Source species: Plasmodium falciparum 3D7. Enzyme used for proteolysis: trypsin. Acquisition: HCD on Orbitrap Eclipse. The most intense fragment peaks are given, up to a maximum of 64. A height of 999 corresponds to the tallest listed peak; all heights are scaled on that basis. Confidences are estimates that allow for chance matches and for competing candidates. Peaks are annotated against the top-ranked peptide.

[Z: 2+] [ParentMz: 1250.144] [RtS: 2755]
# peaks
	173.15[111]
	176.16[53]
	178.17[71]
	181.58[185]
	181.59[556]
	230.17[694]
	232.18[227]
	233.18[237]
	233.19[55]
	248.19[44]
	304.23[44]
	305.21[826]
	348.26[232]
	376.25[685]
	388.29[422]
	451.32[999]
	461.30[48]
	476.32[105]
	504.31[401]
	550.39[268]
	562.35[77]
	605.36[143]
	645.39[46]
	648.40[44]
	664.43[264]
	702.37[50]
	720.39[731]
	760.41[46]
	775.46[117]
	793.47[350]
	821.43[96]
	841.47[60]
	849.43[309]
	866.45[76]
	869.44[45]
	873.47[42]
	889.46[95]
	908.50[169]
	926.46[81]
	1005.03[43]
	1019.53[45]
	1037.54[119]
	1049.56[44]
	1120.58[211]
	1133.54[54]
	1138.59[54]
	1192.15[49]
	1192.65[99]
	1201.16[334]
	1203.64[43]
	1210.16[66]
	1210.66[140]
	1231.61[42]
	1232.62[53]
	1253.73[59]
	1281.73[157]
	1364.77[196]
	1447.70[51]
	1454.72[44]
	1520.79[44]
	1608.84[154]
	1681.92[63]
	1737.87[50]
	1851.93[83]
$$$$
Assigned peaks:
intact tag 305.21
a1+ 348.26
b1+ 376.25
y1+ 451.32
a2+ 476.32
b2+ 504.31
y2+ 550.39
int(EK(tmtpro)) 562.35
b3+ 605.36
y3+ 664.43
b4-H2O+ 702.37
b4+ 720.39
y4-H2O+ 775.46
y4+ 793.47
a5+ 821.43
y9-H3PO4++ 841.47
b5+ 849.43
b10-H3PO4++ 869.44
y5+ 908.50
b11-H3PO4++ 926.46
y6-H2O+ 1019.53
y6+ 1037.54
y7-H3PO4+ 1120.58
parent-H3PO4++ 1201.16
a6+ 1253.73
b6+ 1281.73
b7-H3PO4+ 1364.77
b9-H3PO4+ 1608.84
y9-H3PO4+ 1681.92
b10-H3PO4+ 1737.87
b11-H3PO4+ 1851.93
Interpretation: (tmtpro)-AQTDEK(tmtpro)T(ph)EDENVK(tmtpro)
Est. probability: 0.99
Runners-up: n/a
Cleavages seen: 12 of 12; Neutral mass: 2498.273 Da; Order not fixed by the main ion series: none